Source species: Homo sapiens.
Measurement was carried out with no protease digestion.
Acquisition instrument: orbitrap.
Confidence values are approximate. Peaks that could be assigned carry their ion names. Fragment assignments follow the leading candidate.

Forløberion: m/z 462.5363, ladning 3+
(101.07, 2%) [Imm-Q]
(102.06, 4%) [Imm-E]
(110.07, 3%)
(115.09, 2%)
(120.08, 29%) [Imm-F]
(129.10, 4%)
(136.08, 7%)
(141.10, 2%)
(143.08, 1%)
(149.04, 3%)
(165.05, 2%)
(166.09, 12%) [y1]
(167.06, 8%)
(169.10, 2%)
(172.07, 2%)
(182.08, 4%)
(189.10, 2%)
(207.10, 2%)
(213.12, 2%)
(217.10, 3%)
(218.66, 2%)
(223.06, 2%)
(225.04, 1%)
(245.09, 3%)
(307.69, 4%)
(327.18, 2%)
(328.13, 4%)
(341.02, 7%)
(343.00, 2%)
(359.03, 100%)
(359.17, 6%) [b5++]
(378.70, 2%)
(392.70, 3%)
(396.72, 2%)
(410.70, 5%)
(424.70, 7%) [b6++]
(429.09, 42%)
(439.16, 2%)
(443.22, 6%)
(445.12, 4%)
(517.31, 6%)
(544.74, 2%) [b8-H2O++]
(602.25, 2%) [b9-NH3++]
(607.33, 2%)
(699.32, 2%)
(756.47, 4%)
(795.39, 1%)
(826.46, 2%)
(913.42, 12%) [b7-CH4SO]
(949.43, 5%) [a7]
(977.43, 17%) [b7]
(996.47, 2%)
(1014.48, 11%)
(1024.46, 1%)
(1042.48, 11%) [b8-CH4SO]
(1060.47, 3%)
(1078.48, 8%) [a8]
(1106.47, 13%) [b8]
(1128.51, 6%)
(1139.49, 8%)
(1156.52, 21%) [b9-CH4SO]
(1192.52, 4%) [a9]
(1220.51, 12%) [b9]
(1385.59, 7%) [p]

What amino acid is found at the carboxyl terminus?
It is phenylalanine (F).

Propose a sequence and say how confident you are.
RQM[+15.9949]REMEENF (confidence 85%); RQMREM[+15.9949]EENF (confidence 15%)
Too few site-determining ions to place the modification firmly.